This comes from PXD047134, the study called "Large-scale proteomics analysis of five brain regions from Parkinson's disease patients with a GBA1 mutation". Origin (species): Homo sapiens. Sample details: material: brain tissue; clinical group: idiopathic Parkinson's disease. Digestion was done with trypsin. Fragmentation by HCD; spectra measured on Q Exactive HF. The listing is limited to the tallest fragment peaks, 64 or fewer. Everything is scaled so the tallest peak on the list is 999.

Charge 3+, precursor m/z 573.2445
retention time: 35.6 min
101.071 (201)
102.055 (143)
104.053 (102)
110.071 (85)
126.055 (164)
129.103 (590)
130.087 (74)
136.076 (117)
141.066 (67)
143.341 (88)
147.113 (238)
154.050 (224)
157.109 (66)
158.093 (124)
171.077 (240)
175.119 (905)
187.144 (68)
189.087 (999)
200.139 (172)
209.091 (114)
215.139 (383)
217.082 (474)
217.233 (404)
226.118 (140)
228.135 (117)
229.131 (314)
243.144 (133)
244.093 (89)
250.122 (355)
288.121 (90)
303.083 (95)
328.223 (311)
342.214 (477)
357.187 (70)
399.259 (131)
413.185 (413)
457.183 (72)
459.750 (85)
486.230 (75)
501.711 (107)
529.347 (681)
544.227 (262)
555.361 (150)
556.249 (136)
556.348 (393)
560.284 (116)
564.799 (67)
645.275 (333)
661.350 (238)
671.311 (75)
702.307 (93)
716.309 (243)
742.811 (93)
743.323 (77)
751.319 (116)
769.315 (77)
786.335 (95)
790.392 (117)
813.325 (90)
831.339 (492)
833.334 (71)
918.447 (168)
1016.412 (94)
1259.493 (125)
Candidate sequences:
1. SENKNEGQDATMYCK	almost certain
Mass error: +1.9 ppm; Cleavages seen: 10 of 14; Species: Homo sapiens; Measured neutral mass: 1716.712 Da; Order taken from the database: S1-E2, N3-K4, N5-E6, G7-Q8
Interpreted peaks:
- a_2, 189.09
- y_1-H2O, 129.10
- y_7, 831.34
- b_2, 217.08
- y_3, 413.19
- y_2, 250.12
- y_5, 645.28
- y_4, 544.23
- y_6, 716.31
- y_1, 147.11
- Imm-Q, 101.07
- Imm-E, 102.06
- y_11, 1259.49
- Imm-Y, 136.08
- y_13²⁺, 751.32
- b_9²⁺, 501.71
- Imm-M, 104.05
- y_9, 1016.41
- y_13-NH3²⁺, 742.81
- b_6, 702.31
- y_7-H2O, 813.33
- DAT internal, 288.12
- ENKN internal, 486.23
- y_1-NH3, 130.09
- NKN internal, 357.19